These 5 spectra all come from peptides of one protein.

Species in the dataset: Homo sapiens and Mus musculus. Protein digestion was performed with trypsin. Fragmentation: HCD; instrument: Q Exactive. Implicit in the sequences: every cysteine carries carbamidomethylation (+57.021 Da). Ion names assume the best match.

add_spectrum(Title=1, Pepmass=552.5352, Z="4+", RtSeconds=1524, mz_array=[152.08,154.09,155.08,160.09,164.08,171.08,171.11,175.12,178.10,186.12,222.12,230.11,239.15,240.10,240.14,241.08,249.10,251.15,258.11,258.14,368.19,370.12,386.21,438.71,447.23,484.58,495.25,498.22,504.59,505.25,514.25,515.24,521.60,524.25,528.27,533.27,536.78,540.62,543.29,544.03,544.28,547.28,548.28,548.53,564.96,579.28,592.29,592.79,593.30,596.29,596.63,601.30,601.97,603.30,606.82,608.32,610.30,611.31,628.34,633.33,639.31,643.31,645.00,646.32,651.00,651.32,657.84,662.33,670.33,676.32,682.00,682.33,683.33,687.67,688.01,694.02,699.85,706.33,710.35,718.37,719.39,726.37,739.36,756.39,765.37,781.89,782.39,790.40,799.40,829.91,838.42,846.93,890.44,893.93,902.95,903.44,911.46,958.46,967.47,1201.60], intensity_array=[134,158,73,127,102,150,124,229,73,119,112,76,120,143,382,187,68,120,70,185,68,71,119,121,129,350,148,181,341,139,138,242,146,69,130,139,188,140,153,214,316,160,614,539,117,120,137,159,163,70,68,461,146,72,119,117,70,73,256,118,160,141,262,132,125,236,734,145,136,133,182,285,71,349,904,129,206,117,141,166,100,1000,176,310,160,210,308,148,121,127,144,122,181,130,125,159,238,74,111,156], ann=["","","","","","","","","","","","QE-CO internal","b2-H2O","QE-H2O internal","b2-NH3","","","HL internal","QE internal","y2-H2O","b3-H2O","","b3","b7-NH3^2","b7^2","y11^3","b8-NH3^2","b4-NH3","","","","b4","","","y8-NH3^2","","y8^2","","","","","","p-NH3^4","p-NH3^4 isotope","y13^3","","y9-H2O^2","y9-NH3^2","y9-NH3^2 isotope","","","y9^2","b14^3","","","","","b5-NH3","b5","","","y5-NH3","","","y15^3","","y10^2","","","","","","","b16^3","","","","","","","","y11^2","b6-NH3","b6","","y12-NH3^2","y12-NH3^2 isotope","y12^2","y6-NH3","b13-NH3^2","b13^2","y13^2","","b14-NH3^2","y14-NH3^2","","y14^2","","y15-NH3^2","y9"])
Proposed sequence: KQEELQHLEQQRQQQEK
Probability correct: 99%

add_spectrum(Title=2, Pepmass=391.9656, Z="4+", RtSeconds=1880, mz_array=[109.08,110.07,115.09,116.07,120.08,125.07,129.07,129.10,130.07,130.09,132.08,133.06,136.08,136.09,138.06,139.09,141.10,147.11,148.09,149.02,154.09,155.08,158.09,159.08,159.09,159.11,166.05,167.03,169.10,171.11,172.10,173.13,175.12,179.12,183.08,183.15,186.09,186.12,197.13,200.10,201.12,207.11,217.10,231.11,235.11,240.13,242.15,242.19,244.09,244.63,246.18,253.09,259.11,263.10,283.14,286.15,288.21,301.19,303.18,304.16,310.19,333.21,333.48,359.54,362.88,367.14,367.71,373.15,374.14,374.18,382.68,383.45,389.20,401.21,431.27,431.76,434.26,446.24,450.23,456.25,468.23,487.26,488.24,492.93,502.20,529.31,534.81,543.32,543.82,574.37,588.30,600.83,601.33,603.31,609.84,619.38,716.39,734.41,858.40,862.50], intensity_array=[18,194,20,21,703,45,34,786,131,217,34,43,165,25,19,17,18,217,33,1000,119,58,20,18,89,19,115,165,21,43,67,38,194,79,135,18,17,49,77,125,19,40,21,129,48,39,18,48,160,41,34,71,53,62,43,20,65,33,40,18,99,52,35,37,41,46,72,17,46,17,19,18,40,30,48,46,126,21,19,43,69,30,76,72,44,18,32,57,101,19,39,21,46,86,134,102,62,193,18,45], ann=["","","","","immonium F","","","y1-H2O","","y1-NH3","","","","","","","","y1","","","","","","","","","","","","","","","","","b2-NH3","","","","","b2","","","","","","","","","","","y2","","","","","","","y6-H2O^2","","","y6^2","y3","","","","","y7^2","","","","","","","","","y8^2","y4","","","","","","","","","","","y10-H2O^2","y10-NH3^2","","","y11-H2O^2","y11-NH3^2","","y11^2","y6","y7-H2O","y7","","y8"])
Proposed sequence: AQFDQLKDGKTSVK
Probability correct: 99%

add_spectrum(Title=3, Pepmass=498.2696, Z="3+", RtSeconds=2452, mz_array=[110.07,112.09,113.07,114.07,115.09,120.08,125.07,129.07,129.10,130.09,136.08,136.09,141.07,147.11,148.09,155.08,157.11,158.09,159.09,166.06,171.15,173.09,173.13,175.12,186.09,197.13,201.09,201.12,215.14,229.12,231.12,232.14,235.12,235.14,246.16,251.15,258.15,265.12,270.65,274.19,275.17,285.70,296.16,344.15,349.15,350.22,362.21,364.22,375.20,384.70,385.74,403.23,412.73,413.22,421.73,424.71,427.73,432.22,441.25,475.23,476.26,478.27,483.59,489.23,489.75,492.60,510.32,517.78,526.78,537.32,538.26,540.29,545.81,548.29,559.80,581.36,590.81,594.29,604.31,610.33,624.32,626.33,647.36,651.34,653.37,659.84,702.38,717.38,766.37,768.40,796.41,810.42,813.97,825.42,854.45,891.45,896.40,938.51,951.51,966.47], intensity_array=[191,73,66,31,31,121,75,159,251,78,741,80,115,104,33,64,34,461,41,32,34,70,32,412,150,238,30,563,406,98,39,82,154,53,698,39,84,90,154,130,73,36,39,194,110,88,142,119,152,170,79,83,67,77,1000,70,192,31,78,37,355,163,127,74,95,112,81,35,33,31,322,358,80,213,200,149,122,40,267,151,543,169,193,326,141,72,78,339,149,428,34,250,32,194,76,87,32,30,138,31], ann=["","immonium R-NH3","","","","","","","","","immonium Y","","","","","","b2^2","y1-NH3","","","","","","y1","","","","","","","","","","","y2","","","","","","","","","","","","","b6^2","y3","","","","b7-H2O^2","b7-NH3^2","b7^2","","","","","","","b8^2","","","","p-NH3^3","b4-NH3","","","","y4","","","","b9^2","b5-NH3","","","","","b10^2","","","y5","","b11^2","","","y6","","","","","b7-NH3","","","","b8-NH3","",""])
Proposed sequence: RRLTAEDLYEAR
Probability correct: 99%
Probable second peptide in the scan: NAYVWSQK [z=2] - y1 = 147.11; b2 = 186.09; y2 = 275.17; b3 = 349.15; y3 = 362.21; y4 = 548.29; y5 = 647.36; y6 = 810.42

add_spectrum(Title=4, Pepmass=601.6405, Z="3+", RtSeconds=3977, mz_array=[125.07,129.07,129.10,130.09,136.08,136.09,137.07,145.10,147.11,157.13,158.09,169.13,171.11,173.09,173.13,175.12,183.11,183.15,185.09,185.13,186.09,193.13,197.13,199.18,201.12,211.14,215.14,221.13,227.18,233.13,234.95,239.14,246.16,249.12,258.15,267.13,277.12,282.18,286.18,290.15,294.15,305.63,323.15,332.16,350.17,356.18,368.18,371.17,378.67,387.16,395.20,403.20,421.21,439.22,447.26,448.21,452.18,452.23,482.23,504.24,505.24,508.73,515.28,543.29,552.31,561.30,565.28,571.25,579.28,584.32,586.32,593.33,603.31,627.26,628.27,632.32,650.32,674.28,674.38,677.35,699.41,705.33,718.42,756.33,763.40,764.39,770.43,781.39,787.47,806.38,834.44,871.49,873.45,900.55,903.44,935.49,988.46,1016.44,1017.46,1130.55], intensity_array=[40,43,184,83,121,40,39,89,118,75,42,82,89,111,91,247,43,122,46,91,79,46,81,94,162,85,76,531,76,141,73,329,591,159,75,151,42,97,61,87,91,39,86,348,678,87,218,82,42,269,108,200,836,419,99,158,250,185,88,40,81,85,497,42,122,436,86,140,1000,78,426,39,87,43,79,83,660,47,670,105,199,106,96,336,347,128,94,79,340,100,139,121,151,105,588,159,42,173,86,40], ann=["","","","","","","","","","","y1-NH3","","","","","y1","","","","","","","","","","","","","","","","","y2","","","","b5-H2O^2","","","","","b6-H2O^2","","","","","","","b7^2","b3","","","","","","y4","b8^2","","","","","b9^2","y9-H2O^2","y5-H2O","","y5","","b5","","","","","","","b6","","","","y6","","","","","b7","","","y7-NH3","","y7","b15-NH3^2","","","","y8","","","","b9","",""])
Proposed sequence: RDDPSGQM(+15.99)LLLLSDAR
Probability correct: 99%

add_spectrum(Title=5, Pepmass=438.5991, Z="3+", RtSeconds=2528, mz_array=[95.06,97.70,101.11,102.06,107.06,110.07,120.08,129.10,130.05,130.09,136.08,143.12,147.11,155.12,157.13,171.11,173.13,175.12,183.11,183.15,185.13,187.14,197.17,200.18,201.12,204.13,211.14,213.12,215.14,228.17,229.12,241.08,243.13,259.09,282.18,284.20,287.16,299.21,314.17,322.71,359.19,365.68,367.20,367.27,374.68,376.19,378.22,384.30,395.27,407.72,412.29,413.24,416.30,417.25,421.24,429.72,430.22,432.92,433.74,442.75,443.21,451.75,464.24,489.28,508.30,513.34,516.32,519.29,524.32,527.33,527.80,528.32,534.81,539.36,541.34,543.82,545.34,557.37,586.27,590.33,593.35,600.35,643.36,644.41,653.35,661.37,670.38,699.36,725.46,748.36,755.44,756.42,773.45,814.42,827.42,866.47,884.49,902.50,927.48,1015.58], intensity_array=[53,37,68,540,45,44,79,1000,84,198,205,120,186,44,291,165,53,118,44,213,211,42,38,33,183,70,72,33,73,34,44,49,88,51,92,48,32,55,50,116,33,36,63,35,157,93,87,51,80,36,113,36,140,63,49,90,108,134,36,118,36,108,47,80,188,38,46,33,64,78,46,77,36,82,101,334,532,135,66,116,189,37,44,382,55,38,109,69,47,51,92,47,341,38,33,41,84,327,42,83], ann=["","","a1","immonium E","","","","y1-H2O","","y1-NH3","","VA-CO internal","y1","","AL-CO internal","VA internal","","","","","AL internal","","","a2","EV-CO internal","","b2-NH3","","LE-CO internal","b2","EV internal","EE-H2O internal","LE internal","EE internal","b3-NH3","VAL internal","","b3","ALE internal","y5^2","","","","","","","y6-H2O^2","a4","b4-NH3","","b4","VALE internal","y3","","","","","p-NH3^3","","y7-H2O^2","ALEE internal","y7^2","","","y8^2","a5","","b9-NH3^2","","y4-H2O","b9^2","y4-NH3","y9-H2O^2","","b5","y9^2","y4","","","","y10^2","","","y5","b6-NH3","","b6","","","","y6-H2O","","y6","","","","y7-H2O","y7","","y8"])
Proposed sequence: KVALEEVERLK
Probability correct: 99%

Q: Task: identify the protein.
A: Plectin (Plec, Q9QXS1, Mus musculus).